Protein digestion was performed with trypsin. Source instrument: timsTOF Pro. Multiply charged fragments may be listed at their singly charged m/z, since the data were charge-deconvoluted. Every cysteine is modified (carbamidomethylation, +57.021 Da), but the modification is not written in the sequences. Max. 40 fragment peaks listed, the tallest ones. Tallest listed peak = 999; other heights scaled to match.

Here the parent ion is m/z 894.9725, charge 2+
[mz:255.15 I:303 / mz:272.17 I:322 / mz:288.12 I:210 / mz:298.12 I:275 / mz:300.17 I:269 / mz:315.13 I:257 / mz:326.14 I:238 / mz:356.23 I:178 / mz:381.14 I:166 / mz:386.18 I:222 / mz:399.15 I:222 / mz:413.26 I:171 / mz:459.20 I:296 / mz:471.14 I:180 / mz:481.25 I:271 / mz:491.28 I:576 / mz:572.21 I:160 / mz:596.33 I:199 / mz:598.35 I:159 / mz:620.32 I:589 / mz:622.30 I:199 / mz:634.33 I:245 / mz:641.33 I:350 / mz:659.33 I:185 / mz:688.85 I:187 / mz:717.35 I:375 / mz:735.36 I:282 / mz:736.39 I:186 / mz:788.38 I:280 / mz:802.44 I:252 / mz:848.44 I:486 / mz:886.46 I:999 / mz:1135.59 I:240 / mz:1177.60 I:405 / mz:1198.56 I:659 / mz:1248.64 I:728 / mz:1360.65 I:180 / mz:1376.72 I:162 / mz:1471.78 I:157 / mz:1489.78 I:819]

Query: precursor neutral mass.
The m/z less the proton mass (1.00728), all multiplied by 2, is 1787.930 Da.

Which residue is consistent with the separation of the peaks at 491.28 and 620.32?
gap=129.04; residue=glutamate (E); residue mass=129.04

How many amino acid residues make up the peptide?
Number of residues: 15.

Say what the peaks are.
491.28 y4, 620.32 y5 +E, 735.36 y6 +D, 848.44 y7 +L, 1177.60 y10 +DTL, 1248.64 y11 +A, 688.85 y12(2+) +Q, 1489.78 y13 +I, 300.17 b2 +WI, 413.26 b3 +I, 717.35 y6-H2O, 1471.78 y13-H2O, 736.39 y13-H2O(2+), 272.17 a2, 886.46 prec-NH3(2+)

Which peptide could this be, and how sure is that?
WIIQADTLLDESEKK (very strong, 99%)

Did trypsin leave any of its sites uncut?
Total missed: 1 (after K14).

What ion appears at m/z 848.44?
m/z 848.44 is due to y7, that is, the last 7 residues (LDESEKK), charge 1+.

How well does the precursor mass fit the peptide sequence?
The calculated m/z comes out at 894.9725, for an error of 0.0 ppm.

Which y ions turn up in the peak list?
y4, y5, y6, y7, y10, y11, y12 and y13.